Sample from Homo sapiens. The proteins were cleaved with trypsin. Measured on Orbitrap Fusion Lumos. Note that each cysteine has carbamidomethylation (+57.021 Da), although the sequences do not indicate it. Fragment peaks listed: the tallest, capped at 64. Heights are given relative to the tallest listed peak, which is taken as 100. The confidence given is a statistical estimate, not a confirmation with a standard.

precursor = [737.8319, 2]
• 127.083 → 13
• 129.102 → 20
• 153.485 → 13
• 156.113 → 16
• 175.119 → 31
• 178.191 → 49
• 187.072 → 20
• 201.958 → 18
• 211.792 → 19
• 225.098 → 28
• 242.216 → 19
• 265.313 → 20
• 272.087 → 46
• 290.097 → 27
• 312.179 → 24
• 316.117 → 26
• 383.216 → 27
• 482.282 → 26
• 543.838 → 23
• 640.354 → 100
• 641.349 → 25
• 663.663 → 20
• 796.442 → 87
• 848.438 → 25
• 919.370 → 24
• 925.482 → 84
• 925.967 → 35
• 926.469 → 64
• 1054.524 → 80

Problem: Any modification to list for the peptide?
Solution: No modification to report.

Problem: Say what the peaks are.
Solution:
y1 +R 175.119
y2 +H 312.179
y3 +A 383.216
y4 +V 482.282
y6 +SA 640.354
y8 +GV 796.442
y9 +E 925.482
y10 +E 1054.524
b3 +DSS 290.097
b3-H2O 272.087
EG internal 187.072

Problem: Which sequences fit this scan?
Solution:
#1 DSSMEEGVSAVAHR, 99%

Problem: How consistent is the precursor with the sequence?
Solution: -1.7 ppm, based on a calculated m/z of 737.8332.

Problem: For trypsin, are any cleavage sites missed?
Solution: Count: 0.